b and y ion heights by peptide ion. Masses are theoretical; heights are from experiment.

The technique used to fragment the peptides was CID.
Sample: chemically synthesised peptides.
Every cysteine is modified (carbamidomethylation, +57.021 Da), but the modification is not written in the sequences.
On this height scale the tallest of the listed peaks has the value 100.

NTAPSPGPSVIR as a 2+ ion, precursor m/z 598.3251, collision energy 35
175.119/0.3 y1
216.098/20.4 b2
287.135/12.5 b3
288.203/2.2 y2
314.692/0.1 y6^2+
363.219/2.9 y7^2+
384.188/0.5 b4
387.271/0.2 y3
406.735/0.7 y8^2+
455.261/22.5 y9^2+
471.220/4.5 b5
474.303/0.2 y4
490.780/27.6 y10^2+
541.304/1.5 y11^2+
568.273/0.5 b6
571.356/1.8 y5
625.294/0.3 b7
628.378/0.9 y6
722.347/0.1 b8
725.430/16.8 y7
809.379/0.2 b9
812.462/2.5 y8
908.447/1.2 b10
909.515/100.0 y9
980.552/8.5 y10
1021.531/1.0 b11
1081.600/0.1 y11

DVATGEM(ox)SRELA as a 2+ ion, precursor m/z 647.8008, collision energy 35
203.139/2.3 y2
215.103/4.7 b2
286.140/4.3 b3
332.182/1.7 y3
361.679/0.1 y6^2+
387.187/6.2 b4
426.200/1.9 y7^2+
444.209/1.2 b5
488.283/4.5 y4
505.235/4.7 y9^2+
573.251/2.8 b6
575.315/6.6 y5
590.287/18.5 y11^2+
603.277/100.0 b11^2+
720.287/3.7 b7
722.350/6.1 y6
807.319/4.3 b8
851.393/4.3 y7
908.414/17.5 y8
963.420/10.8 b9
1009.462/12.5 y9
1080.499/5.5 y10
1092.463/40.4 b10
1179.567/0.1 y11
1205.547/0.3 b11

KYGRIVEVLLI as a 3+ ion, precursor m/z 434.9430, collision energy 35
132.102/2.6 y1
175.097/0.1 b3^2+
245.186/1.9 y2
253.148/0.1 b4^2+
349.187/0.1 b3
358.270/0.1 y3
359.224/0.1 b6^2+
423.745/0.2 b7^2+
457.338/0.1 y4
473.279/0.6 b8^2+
477.821/0.1 y8^2+
505.288/0.1 b4
506.332/0.1 y9^2+
529.821/8.4 b9^2+
586.364/100.0 b10^2+
586.381/100.0 y5
618.372/0.1 b5
685.449/0.1 y6
717.441/0.1 b6
846.483/0.1 b7
945.552/0.1 b8
1058.636/0.1 b9

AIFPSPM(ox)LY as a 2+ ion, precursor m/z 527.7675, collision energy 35
182.081/52.1 y1
185.128/15.8 b2
295.165/22.0 y2
332.197/46.5 b3
429.250/19.7 b4
442.201/8.0 y3
516.282/73.9 b5
539.253/86.4 y4
613.334/2.2 b6
626.285/12.2 y5
723.338/100.0 y6
760.370/27.4 b7
870.407/27.4 y7
873.454/69.1 b8

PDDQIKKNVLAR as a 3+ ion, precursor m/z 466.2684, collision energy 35
175.119/32.0 y1
213.087/17.5 b2
246.156/8.5 y2
286.679/4.0 y5^2+
328.114/20.7 b3
349.179/1.0 b6^2+
350.727/46.6 y6^2+
359.240/49.2 y3
413.227/28.2 b7^2+
414.774/22.9 y7^2+
458.309/18.0 y4
470.248/1.2 b8^2+
471.316/1.7 y8^2+
519.783/14.0 b9^2+
535.346/20.9 y9^2+
569.257/18.4 b5
572.352/45.3 y5
576.325/12.8 b10^2+
592.859/87.7 y10^2+
611.843/29.3 b11^2+
650.373/100.0 y11^2+
697.352/9.3 b6
700.446/15.6 y6
825.446/4.4 b7
828.541/1.4 y7
939.489/0.5 b8
941.625/1.2 y8
1038.558/1.2 b9

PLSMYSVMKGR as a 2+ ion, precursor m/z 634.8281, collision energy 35
211.144/11.6 b2
232.140/9.6 y2
298.176/21.3 b3
339.192/4.8 y6^2+
360.235/16.3 y3
420.723/13.3 y7^2+
429.217/7.1 b4
486.244/11.5 y8^2+
491.276/44.2 y4
519.262/9.3 b9^2+
529.760/100.0 y9^2+
547.772/4.5 b10^2+
586.302/29.8 y10^2+
590.344/34.7 y5
592.280/34.9 b5
677.376/53.6 y6
679.312/7.6 b6
778.380/3.5 b7
840.440/46.5 y7
909.421/6.9 b8
971.480/18.3 y8
1037.516/4.2 b9
1058.512/62.9 y9
1094.537/23.0 b10
1171.596/7.8 y10

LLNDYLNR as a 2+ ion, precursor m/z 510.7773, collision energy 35
175.119/1.4 y1
227.175/21.4 b2
283.158/0.1 y4^2+
289.162/8.8 y2
340.672/0.1 y5^2+
341.218/4.5 b3
397.693/5.9 y6^2+
402.246/14.7 y3
454.235/5.7 y7^2+
456.245/7.5 b4
565.309/13.7 y4
619.309/4.5 b5
680.336/15.5 y5
732.393/3.3 b6
794.379/100.0 y6
846.436/1.1 b7
907.463/3.8 y7

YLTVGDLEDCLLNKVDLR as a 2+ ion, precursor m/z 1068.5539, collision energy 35
378.202/4.6 b3
403.230/11.3 y3
477.271/1.4 b4
502.298/8.7 y4
534.292/0.7 b5
565.821/1.9 y9^2+
623.335/2.0 y10^2+
630.393/13.0 y5
649.319/8.3 b6
687.856/1.8 y11^2+
744.398/65.1 y12^2+
744.436/65.1 y6
762.403/4.4 b7
801.911/6.6 y13^2+
830.422/19.5 y14^2+
857.520/25.1 y7
867.443/7.4 b15^2+
879.956/33.3 y15^2+
891.446/4.9 b8
924.956/10.9 b16^2+
930.480/68.3 y16^2+
970.604/15.7 y8
981.498/4.0 b17^2+
987.022/9.4 y17^2+
1006.473/38.4 b9
1130.635/93.5 y9
1166.503/6.7 b10
1245.662/52.1 y10
1279.588/4.2 b11
1374.705/38.2 y11
1392.672/5.5 b12
1487.789/39.4 y12
1506.714/4.5 b13
1602.816/9.5 y13
1634.809/8.4 b14
1659.837/40.0 y14
1733.878/23.6 b15
1758.906/7.6 y15
1848.905/100.0 b16
1859.953/5.5 y16
1961.989/8.7 b17

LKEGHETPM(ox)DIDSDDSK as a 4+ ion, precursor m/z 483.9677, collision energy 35
147.113/0.2 y1
175.090/0.3 y3^2+
186.118/0.1 b3^2+
189.108/0.3 b5^3+
232.603/0.2 y4^2+
234.145/1.6 y2
242.186/0.3 b2
276.119/1.8 y5^2+
283.158/0.3 b5^2+
298.156/0.6 b8^3+
333.632/4.7 y6^2+
347.167/1.9 b9^3+
349.172/0.8 y3
371.229/0.3 b3
385.510/11.7 b10^3+
390.175/1.9 y7^2+
398.203/1.4 b7^2+
423.204/100.0 b11^3+
428.250/0.7 b4
446.730/0.8 b8^2+
447.688/1.3 y8^2+
461.547/11.5 b12^3+
464.199/2.4 y4
490.557/0.7 b13^3+
502.540/0.2 y13^3+
520.247/4.3 b9^2+
521.206/1.2 y9^2+
521.547/1.2 y14^3+
528.900/0.6 b14^3+
551.231/8.5 y5
564.562/0.5 y15^3+
565.309/0.5 b5
567.242/2.2 b15^3+
569.732/1.2 y10^2+
577.761/64.0 b10^2+
596.253/1.2 b16^3+
620.256/0.6 y11^2+
634.303/5.5 b11^2+
666.258/91.6 y6
691.816/2.6 b12^2+
694.352/0.2 b6
779.342/0.4 y7
792.846/0.2 b14^2+
795.400/0.3 b7
850.359/0.1 b15^2+
892.452/0.1 b8
894.369/0.3 y8

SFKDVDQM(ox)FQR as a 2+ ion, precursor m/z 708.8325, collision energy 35
235.108/1.3 b2
303.178/2.8 y2
363.174/3.4 y5^2+
363.203/3.4 b3
410.695/0.2 b7^2+
450.246/8.9 y3
470.221/0.4 y7^2+
478.230/24.1 b4
484.213/0.5 b8^2+
527.735/1.2 y8^2+
577.298/24.6 b5
591.782/53.7 y9^2+
597.281/8.5 y4
665.316/8.3 y10^2+
692.325/100.0 b6
725.340/88.0 y5
820.384/3.1 b7
840.367/37.6 y6
939.435/22.2 y7
967.419/2.2 b8
1054.462/48.7 y8
1114.487/1.6 b9
1182.557/4.5 y9
1242.546/4.5 b10